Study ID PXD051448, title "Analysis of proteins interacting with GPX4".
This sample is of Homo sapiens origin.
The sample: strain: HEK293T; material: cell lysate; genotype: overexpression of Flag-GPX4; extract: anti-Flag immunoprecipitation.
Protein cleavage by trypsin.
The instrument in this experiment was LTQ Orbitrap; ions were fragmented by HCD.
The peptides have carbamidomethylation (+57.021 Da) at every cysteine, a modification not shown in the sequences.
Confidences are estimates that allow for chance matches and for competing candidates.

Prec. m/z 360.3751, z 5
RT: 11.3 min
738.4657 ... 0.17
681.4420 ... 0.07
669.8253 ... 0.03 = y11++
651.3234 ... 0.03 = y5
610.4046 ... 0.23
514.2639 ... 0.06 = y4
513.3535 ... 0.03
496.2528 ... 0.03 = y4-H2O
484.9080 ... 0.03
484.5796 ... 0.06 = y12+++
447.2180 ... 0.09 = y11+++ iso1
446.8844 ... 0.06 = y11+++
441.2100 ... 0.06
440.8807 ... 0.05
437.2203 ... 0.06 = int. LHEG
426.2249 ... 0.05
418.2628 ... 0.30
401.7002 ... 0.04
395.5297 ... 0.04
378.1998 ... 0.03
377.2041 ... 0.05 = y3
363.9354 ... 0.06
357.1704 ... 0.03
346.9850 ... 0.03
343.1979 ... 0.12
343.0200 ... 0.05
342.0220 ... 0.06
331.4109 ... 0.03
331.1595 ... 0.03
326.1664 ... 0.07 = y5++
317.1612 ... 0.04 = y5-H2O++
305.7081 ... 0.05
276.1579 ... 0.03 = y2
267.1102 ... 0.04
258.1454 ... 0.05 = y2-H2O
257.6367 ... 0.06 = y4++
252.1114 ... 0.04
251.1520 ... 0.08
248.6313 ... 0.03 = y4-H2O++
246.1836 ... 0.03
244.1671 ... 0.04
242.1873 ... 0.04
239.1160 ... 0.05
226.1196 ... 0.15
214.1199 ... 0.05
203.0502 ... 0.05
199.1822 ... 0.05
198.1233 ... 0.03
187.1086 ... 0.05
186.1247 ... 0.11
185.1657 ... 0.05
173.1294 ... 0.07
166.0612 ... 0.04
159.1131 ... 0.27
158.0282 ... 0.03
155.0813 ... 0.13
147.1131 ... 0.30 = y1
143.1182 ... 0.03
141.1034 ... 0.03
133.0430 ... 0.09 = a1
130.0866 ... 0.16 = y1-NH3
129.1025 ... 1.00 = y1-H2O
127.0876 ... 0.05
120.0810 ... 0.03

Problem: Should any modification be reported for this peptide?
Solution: No modifications to list.

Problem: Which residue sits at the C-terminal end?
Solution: It is lysine (K).

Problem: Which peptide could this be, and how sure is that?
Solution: CSVLHEGLHNHHTEK
Estimated probability: 99%
Other candidates: none close